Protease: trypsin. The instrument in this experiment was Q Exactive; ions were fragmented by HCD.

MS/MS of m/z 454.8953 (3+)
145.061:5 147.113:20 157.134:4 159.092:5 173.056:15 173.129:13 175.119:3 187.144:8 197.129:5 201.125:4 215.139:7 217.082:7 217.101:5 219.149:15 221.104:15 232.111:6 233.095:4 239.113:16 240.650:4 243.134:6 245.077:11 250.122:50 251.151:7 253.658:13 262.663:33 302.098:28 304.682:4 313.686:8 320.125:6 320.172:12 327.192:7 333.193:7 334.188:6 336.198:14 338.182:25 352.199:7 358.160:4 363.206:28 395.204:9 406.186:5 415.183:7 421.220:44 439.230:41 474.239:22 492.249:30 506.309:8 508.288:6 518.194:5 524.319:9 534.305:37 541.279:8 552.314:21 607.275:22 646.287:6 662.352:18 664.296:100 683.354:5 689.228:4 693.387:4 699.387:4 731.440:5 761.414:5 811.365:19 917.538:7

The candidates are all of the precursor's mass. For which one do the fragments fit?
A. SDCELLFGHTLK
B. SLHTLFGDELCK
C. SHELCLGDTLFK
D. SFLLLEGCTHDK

SLHTLFGDELCK, choice B. b and y ions matched: 1 for A, 13 for B, 1 for C and 1 for D.

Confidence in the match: secure
Marked peaks:
147.113: y1
250.122: y2
363.206: y3
492.249: y4
607.275: y5
664.296: y6
811.365: y7
406.186: y7^2
201.125: b2
338.182: b3
439.230: b4
552.314: b5
699.387: b6
232.111: y2-H2O
233.095: y2-NH3
474.239: y4-H2O
646.287: y6-H2O
320.172: b3-H2O
421.220: b4-H2O
534.305: b5-H2O
173.129: a2
524.319: a5
145.061: int(GD-CO)
173.056: int(GD)
187.144: int(TL-CO)
197.129: int(TL-H2O)
215.139: int(TL)
217.082: int(DE-CO)
217.101: int(LC)
221.104: int(HT-H2O)
239.113: int(HT)
243.134: int(EL)
245.077: int(DE)
251.151: int(LH)
302.098: int(GDE)
320.125: int(FGD)
334.188: int(LHT-H2O)
352.199: int(LHT)
358.160: int(DEL)
415.183: int(GDEL)